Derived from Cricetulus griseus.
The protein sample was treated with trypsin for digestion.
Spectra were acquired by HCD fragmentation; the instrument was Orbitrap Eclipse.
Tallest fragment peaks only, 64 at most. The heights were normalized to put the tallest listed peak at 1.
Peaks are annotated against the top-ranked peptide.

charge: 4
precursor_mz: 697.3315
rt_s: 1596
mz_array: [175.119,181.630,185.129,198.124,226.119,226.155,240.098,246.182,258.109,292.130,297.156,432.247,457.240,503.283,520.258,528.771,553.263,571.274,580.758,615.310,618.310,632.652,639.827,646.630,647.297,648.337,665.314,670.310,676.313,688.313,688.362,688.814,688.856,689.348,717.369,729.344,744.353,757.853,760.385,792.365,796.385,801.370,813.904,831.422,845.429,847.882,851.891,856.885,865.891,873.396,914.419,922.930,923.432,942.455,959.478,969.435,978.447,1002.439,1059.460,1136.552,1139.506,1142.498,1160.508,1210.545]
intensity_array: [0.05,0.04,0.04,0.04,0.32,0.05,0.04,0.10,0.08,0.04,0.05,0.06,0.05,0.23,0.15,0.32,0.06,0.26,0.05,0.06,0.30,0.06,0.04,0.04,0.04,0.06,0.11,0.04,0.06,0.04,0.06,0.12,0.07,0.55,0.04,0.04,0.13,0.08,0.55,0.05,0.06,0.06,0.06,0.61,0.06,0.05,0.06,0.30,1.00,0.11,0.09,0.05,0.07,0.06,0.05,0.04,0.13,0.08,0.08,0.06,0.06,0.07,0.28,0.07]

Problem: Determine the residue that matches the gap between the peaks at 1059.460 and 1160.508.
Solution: The gap amounts to 101.048; the matching residue is threonine (T) at residue mass 101.048.

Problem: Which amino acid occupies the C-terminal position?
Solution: K, lysine.

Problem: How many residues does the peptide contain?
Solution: Its length is 28 residues.

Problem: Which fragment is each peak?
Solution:
y2 246.182
y4 432.247
y5 503.283
y6 618.310
y7 689.348
y8 760.385
y9 831.422
y10 959.478
y11^2 528.771
y16^2 813.904
b5 457.240
b7 615.310
b8 744.353
b9 873.396
b10 1002.439
b11 1059.460
b12 1160.508
b12^2 580.758
b15^2 757.853
b16^2 801.370
b17^2 865.891
b18^2 914.419
b19^2 978.447
b20^3 676.313
y10-NH3 942.455
y11-NH3^2 520.258
b16-H2O^2 792.365
b17-H2O^2 856.885
b19-H2O^2 969.435
internal PQ-CO 198.124
internal PQ 226.119
internal PK 226.155
internal AEG-H2O 240.098
internal AEG 258.109
internal PQA 297.156
internal PKESE 571.274

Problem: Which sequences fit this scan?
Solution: KAEGAGTEEEGTPKESEPQAAADAGEVK, probability 0.99

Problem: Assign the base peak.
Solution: The signal at m/z 865.891 is annotated b17^2: the first 17 residues (KAEGAGTEEEGTPKESE), charge 2+.